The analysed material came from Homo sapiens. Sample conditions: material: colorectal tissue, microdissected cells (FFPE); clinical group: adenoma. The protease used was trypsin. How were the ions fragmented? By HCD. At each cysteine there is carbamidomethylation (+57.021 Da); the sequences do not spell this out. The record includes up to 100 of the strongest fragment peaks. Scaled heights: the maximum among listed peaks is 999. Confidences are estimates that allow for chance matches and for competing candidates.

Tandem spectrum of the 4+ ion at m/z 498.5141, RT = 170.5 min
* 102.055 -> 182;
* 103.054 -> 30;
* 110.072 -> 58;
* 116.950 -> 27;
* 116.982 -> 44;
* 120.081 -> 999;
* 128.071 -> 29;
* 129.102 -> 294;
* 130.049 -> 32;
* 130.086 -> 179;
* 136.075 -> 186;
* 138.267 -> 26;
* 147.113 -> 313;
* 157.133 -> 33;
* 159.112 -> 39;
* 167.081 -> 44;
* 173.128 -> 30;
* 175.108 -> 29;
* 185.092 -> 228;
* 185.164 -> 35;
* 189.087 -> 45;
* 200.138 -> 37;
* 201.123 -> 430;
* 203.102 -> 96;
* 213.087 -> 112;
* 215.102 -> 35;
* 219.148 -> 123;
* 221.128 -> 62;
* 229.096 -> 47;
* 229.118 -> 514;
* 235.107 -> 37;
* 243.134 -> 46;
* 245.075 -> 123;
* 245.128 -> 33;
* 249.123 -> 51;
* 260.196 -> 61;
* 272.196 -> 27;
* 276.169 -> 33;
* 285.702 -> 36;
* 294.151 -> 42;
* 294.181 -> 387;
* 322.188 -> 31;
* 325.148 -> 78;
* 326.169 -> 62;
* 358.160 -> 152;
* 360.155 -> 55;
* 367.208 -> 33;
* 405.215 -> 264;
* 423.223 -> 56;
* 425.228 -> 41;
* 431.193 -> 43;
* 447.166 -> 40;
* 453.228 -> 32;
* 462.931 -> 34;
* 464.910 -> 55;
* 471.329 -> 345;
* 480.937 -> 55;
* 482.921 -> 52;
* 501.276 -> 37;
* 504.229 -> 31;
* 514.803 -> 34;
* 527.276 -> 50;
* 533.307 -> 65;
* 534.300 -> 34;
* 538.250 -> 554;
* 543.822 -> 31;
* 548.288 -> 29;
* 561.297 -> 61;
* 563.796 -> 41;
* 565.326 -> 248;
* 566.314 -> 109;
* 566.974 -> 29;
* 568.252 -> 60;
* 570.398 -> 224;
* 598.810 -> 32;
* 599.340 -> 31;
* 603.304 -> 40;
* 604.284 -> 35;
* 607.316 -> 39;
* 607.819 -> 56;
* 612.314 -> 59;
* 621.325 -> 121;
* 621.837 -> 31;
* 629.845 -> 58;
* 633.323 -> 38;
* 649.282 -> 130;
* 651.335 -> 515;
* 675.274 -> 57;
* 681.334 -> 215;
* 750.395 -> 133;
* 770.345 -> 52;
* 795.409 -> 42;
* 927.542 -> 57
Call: DPFAHLPKSTFVLDEFK
Reliability: 0.99
PTMs: none | Precursor error: +3.7 ppm | Explained intensity: 64% | Backbone bonds with an ion: 12 of 16 | Protein's organism: Homo sapiens | Precursor neutral mass: 1990.027 Da
Fragment assignments:
102.06,imm(E)
110.07,imm(H)
120.08,imm(F)
129.10,y1-H2O
130.09,y1-NH3
147.11,y1
185.09,a2
189.09,int(ST)
201.12,int(LD-CO)
213.09,b2
221.13,int(TF-CO)
229.12,int(LD)
245.08,int(DE)
245.13,int(PF)
249.12,int(TF)
276.17,y2-H2O
294.18,y2
322.19,int(AHL)
326.17,y5^2+
358.16,int(LDE)
360.16,b3
405.22,y10^3+
423.22,y3
431.19,b4
538.25,y4
568.25,b5
598.81,y10-NH3^2+
612.31,b11-H2O^2+
621.33,b11^2+
633.32,y5-H2O
651.34,y5
681.33,b6
750.40,y6